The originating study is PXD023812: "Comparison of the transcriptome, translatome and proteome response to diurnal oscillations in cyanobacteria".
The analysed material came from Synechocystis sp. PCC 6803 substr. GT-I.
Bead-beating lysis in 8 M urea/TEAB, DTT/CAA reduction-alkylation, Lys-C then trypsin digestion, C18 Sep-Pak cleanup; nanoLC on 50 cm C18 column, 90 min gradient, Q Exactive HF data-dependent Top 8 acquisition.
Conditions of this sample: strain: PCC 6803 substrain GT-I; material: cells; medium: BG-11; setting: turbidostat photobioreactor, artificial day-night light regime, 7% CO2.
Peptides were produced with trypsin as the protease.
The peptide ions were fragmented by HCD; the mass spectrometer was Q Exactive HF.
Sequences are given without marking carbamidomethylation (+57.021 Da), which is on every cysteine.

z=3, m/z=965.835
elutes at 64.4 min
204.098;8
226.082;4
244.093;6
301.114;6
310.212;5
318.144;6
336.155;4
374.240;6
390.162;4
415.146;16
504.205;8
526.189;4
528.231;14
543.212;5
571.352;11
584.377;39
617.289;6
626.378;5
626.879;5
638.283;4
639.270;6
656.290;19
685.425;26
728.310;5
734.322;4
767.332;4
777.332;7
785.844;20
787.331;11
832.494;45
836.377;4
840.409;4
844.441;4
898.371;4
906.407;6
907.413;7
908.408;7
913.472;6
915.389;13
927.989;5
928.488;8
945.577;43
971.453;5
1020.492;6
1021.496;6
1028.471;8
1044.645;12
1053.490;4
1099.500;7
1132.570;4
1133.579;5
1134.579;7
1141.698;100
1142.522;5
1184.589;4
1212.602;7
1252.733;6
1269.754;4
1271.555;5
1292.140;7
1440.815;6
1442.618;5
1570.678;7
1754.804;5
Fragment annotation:
y4: 374.240
y6 +PL: 584.377
y7 +T: 685.425
y8 +F: 832.494
y9 +I: 945.577
y10 +V: 1044.645
y11 +P: 1141.698
y11^2: 571.352
y12 +Q: 1269.754
y14 +GN: 1440.815
b8: 840.409
b9 +M: 971.453
b10 +Q: 1099.500
b11 +L: 1212.602
b16: 1754.804
y12-NH3: 1252.733
y12-H2O^2: 626.378
int NE-H2O: 226.082
int NE: 244.093
int NEG: 301.114
int PVI: 310.212
int PSN(deam)D: 415.146
int PSN(deam)DI: 528.231
int PSN(deam)DIQ: 656.290
y12-H2O^2 13C: 626.879
Match: ALPSN(deam)DIQMQLNEGNQPVIFTPLGGLK - more likely than not, 75%; ALPSNDIQ(deam)MQLNEGNQPVIFTPLGGLK - less likely, 15%
Localization is not certain.
Protein match: Beta sliding clamp (dnaN, P72856); Position in protein: 353-379; Taxon: Synechocystis sp.; Precursor neutral mass: 2894.483 Da